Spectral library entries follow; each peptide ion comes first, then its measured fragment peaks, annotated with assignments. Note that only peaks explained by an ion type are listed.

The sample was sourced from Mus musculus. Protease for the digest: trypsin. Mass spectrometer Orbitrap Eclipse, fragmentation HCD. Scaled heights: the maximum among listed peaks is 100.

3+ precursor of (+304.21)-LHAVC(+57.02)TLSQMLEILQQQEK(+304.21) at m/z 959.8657
484.769 (100.0) (b(6)-H2O 2+)
648.856 (99.0) (b(9)-H2O 2+)
451.320 (92.7) (y(1))
580.363 (86.9) (y(2))
584.827 (81.1) (b(8)-H2O 2+)
657.861 (76.0) (b(9) 2+)
725.462 (71.4) (b(4))
626.395 (57.6) (b(3))
723.382 (56.8) (b(10) 2+)
708.420 (54.5) (y(3))
1077.622 (53.8) (y(6))
593.834 (47.0) (b(8) 2+)
555.359 (46.7) (b(2))
313.701 (46.6) (b(3) 2+)
443.251 (45.2) (b(5) 2+)
418.298 (44.0) (b(1))
550.317 (39.0) (b(7) 2+)
541.311 (37.3) (b(7)-H2O 2+)
278.182 (36.7) (b(2) 2+)
836.480 (36.7) (y(4))
363.235 (36.6) (b(4) 2+)
819.455 (29.6) (y(4)-NH3)
493.775 (26.9) (b(6) 2+)
1296.703 (26.0) (b(9)-H2O)
243.134 (24.5) (LE internal)
818.473 (23.8) (y(4)-H2O)
947.511 (22.8) (y(5)-NH3)
305.214 (21.0) (intact tag)
964.537 (20.5) (y(5))
691.396 (19.8) (y(3)-NH3)
946.522 (18.9) (y(13) 2+)
968.529 (17.4) (b(6)-H2O)
110.071 (9.4) (immonium H)
Chance of being right: 99%

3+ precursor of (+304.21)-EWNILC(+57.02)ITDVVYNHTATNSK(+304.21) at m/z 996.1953
734.380 (100.0) (b(3))
847.464 (90.9) (b(4))
960.548 (76.6) (b(5))
110.071 (74.3) (immonium H)
434.257 (59.1) (b(1))
451.320 (45.8) (y(1))
824.480 (37.4) (y(5))
1120.578 (35.1) (b(6))
925.528 (31.1) (y(6))
305.215 (26.2) (intact tag)
538.352 (26.1) (y(2))
753.443 (24.6) (y(4))
819.469 (23.1) (a(4))
620.336 (22.4) (b(2))
652.395 (22.2) (y(3))
252.109 (19.8) (NH internal)
1449.734 (18.3) (b(9))
490.196 (14.5) (C(+57.02)ITD internal)
246.127 (14.1) (LC(+57.02)-CO internal)
239.114 (13.9) (HT internal)
406.263 (13.0) (a(1))
274.122 (11.7) (LC(+57.02) internal)
1062.587 (11.1) (y(7))
301.130 (10.3) (WN internal)
1092.582 (9.6) (a(6))
1176.622 (8.8) (y(8))
Chance of being right: 99%

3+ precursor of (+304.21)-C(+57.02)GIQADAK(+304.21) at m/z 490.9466
522.267 (100.0) (b(2))
635.351 (61.4) (b(3))
451.320 (45.0) (y(1))
522.357 (37.4) (y(2))
607.356 (30.4) (a(3))
637.384 (29.1) (y(3))
465.245 (23.3) (b(1))
708.421 (22.2) (y(4))
763.409 (12.3) (b(4))
305.215 (6.5) (intact tag)
409.739 (6.0) (y(5)-H2O 2+)
819.453 (5.6) (y(5)-NH3)
159.077 (5.0) (AD-CO internal)
187.071 (3.9) (AD internal)
494.272 (3.9) (a(2))
619.373 (3.2) (y(3)-H2O)
315.130 (3.1) (QAD internal)
437.251 (3.0) (a(1))
836.480 (2.9) (y(5))
690.411 (2.2) (y(4)-H2O)
735.415 (2.1) (a(4))
200.103 (2.0) (QA internal)
261.682 (1.8) (y(2) 2+)
172.108 (1.7) (QA-CO internal)
949.473 (1.6) (b(6))
932.447 (1.2) (b(6)-NH3)
834.446 (1.1) (b(5))
242.150 (1.1) (IQ internal)
Chance of being right: 99%

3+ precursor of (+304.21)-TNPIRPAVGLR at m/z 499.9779
612.383 (100.0) (y(6))
520.305 (68.8) (b(2))
961.593 (57.0) (y(9)-NH3)
175.119 (49.6) (y(1))
605.865 (41.4) (b(9) 2+)
751.457 (30.0) (y(7)-NH3)
1075.636 (23.8) (y(10)-NH3)
489.814 (16.7) (y(9) 2+)
481.301 (14.7) (y(9)-NH3 2+)
443.775 (14.2) (b(5) 2+)
527.820 (12.1) (b(7) 2+)
158.092 (11.7) (y(1)-NH3)
515.330 (10.8) (y(5))
864.541 (10.6) (y(8)-NH3)
538.322 (10.4) (y(10)-NH3 2+)
662.404 (10.2) (b(10) 2+)
595.356 (10.1) (y(6)-NH3)
577.354 (9.5) (b(8) 2+)
406.262 (8.4) (b(1))
328.198 (7.6) (y(3)-NH3)
305.215 (6.8) (intact tag)
444.293 (6.7) (y(4))
546.836 (6.4) (y(10) 2+)
112.087 (5.9) (immonium R-NH3)
169.097 (5.9) (PA internal)
325.187 (5.8) (NPI internal)
345.225 (5.0) (y(3))
597.356 (4.6) (b(9)-NH3 2+)
Chance of being right: 99%

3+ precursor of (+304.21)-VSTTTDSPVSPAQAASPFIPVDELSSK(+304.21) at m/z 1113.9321
996.517 (100.0) (b(7))
1178.659 (94.2) (y(8))
909.485 (76.3) (b(6))
625.385 (52.8) (y(3))
1192.638 (47.8) (b(9))
1279.670 (46.9) (b(10))
297.156 (43.4) (PAQ internal)
404.283 (39.0) (b(1))
245.129 (33.6) (PF internal)
538.352 (27.3) (y(2))
693.410 (27.1) (b(4))
978.507 (26.6) (b(7)-H2O)
217.134 (26.4) (PF-CO internal)
451.321 (26.2) (y(1))
982.537 (25.2) (y(6))
169.134 (24.3) (PV-CO internal)
305.215 (22.1) (intact tag)
738.469 (21.4) (y(4))
794.460 (19.8) (b(5))
1536.864 (19.6) (y(11) isotope)
1261.658 (19.2) (b(10)-H2O)
1115.599 (17.8) (y(19)-NH3 2+)
1535.864 (17.8) (y(11))
491.315 (17.1) (b(2))
441.198 (16.3) (PVDE internal)
312.156 (16.3) (PVD internal)
120.081 (16.0) (immonium F)
332.161 (14.3) (SPF internal)
592.362 (13.5) (b(3))
384.188 (13.4) (SPAQ internal)
1160.648 (12.9) (y(8)-H2O)
867.511 (12.7) (y(5))
157.097 (12.6) (SP-CO internal)
169.098 (12.0) (PA internal)
1251.672 (11.1) (a(10))
284.160 (10.9) (SPV internal)
185.092 (10.6) (SP internal)
554.281 (10.5) (PVDEL internal)
376.288 (10.5) (a(1))
200.103 (10.2) (AQ internal)
141.102 (9.7) (PA-CO internal)
197.129 (9.1) (PV internal)
368.193 (8.8) (PAQA internal)
1164.643 (8.4) (a(9))
589.832 (7.8) (y(8) 2+)
968.520 (7.8) (a(7))
439.230 (7.5) (PAQAA internal)
526.262 (7.2) (PAQAAS internal)
1081.606 (7.1) (y(7))
266.150 (7.0) (SPV-H2O internal)
256.129 (6.9) (SPA internal)
1622.896 (6.7) (y(12))
Chance of being right: 99%